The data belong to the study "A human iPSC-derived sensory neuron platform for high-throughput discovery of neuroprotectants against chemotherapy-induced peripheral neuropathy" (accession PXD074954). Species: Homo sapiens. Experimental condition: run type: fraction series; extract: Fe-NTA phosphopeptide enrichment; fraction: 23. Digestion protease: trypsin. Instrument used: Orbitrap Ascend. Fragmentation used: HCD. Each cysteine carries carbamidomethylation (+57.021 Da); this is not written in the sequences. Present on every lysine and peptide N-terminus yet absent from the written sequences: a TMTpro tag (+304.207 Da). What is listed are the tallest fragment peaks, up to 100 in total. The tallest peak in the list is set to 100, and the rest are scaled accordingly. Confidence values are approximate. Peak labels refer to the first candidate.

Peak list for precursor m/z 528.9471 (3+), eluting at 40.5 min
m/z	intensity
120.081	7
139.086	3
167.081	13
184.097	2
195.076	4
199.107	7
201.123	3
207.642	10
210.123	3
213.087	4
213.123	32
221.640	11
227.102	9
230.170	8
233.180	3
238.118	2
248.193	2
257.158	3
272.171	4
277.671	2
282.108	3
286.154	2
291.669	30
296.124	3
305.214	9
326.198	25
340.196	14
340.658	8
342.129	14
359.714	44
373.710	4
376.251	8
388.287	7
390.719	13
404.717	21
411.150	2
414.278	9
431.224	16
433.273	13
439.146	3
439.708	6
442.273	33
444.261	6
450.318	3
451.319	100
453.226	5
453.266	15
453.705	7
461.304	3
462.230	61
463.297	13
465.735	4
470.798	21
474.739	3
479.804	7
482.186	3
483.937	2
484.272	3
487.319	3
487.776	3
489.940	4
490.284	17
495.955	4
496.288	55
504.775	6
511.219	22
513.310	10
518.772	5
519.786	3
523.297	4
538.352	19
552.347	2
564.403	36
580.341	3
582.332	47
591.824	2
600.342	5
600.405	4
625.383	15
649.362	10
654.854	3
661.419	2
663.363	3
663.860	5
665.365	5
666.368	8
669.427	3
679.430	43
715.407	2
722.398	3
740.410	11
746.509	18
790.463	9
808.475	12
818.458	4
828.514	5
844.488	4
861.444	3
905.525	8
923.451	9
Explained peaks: 451.319 is y1 | 564.403 is y2 | 679.430 is y3 | 808.475 is y4 | 905.525 is y5 | 453.266 is y5^2+ | 442.273 is b1 | 221.640 is b1^2+ | 513.310 is b2 | 257.158 is b2^2+ | 340.658 is b3^2+ | 453.705 is b5^2+ | 511.219 is b6^2+ | 661.419 is y3-H2O | 790.463 is y4-H2O | 444.261 is y5-H2O^2+ | 487.776 is y6-H3PO4^2+ | 523.297 is y7-H3PO4^2+ | 582.332 is b3-H3PO4 | 291.669 is b3-H3PO4^2+ | 340.196 is b4-H3PO4^2+ | 404.717 is b5-H3PO4^2+ | 923.451 is b6-H3PO4 | 462.230 is b6-H3PO4^2+ | 518.772 is b7-H3PO4^2+ | 414.278 is a1 | 496.288 is precursor-H3PO4^3+ | 199.107 is int PE-CO | 227.102 is int PE | 342.129 is int PED | 305.214 is whole tag
Sequence: HAS(+79.97)PEDIK, near certain, 99%
Modifications: phosphorylation on S3
Precursor error: -0.7 ppm
Bond coverage: 7 of 7
Organism: Homo sapiens
Residues the ladder does not order: none